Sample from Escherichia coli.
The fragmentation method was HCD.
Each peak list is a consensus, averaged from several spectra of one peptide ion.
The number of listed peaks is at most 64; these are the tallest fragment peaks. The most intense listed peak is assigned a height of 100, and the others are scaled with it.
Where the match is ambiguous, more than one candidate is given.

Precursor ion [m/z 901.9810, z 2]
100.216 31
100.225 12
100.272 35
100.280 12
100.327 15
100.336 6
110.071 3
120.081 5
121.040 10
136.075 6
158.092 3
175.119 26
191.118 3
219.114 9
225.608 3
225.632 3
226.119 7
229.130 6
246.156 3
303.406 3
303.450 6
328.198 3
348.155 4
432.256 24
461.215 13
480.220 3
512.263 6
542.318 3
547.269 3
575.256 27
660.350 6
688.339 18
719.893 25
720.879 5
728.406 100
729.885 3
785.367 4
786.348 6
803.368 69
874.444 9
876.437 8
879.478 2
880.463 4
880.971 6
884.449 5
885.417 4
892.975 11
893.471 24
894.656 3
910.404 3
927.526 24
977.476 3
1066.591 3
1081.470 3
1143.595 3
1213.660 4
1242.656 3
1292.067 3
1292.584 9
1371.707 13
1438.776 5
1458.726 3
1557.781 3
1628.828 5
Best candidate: FAEPQFRPAVVESVAR - confident
Modifications: none; Formula: C82H127N23O23; Monoisotopic mass: 1801.9475 Da; Cleavages seen: 10 of 15; Protein match: High-affinity zinc uptake system protein ZnuA (znuA, P39172); Protein positions: 254-269
Annotated peaks: 728.41 = y13^2+, 175.12 = y1, 719.89 = y13-17^2+, 927.53 = y9, 432.26 = y4, 893.47 = precursor-17^2+, 1371.71 = b12, 892.98 = precursor-18^2+, 219.11 = b2, 876.44 = b7, 226.12 = internal-PQ, 229.13 = y2-17, 120.08 = imm(F), 1628.83 = b15, 1438.78 = y13-17, 1213.66 = y11-17, 348.16 = b3, 158.09 = y1-17, 191.12 = a2, 1066.59 = y10-17, 1143.60 = b10, 1458.73 = b13, 328.20 = y3-17, 1242.66 = b11, 542.32 = y10^2+, 246.16 = y2